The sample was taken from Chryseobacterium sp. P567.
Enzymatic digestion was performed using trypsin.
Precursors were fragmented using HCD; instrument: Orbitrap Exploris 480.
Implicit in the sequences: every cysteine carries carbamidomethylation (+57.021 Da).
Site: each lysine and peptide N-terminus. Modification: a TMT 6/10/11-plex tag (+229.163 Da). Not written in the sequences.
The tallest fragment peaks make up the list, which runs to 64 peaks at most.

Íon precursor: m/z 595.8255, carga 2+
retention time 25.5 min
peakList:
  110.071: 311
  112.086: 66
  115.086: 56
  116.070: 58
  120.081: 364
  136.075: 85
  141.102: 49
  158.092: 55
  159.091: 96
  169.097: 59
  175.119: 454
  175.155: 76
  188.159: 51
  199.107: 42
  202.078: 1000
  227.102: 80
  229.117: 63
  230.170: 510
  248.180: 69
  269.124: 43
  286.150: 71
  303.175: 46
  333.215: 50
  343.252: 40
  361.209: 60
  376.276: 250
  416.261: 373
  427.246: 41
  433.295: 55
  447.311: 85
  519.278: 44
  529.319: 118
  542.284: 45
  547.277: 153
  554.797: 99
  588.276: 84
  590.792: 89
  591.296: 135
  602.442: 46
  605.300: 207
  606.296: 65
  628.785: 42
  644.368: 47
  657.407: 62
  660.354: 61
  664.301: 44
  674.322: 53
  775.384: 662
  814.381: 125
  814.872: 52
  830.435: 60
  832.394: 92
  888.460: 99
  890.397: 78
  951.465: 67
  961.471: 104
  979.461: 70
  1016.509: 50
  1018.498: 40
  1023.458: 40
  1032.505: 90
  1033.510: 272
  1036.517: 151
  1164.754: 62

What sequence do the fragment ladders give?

Precursor m/z 595.8255 at 2+ works out to 1189.636 Da neutral mass.

Reading the y ions from the C-terminus, with water plus a proton (19.018) as the start:
y1 175.119: +156.101 = R
y2 303.175: +128.056 = Q
y3 416.261: +113.086 = L/I
y5 644.368: +228.107 = a gap that fits D + L/I, or E + V, or M + P (order open)
y ion 830.435: +186.067 = a gap that fits W, or A + D, or E + G (order open)
Delta mass, final y ion to intact peptide (MH+): 360.21 = M with the terminal +229.16

Starting from a proton (1.007), the b series reads from the N-terminus:
b1 361.209: +360.202 = M with the terminal +229.16
b ion 547.277: +186.068 = a gap that fits W, or A + D, or E + G (order open)
b ion 660.354: +113.077 = L/I
b ion 775.384: +115.030 = D
b ion 888.460: +113.076 = L/I
b ion 1016.509: +128.049 = Q
Mass difference, last b ion to MH+ minus H2O: 156.12 = R

These steps get as far as M[gap 186.068]LDLQR, leaving the gaps open. Any L could be I.

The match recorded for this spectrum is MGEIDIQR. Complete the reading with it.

186.068: GE, 186.064 by calculation
Total: 1189.633 Da calculated, 1189.636 Da from the precursor.

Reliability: almost certain
Ion assignments: 112.086 imm R-17 | 158.092 y1-17 | 175.119 y1 | 230.170 tag ion | 286.150 y2-17 | 303.175 y2 | 333.215 a1 | 361.209 b1 | 416.261 y3 | 519.278 a3 | 547.277 b3 | 644.368 y5 | 660.354 b4 | 775.384 b5 | 830.435 y7 | 888.460 b6 | 1016.509 b7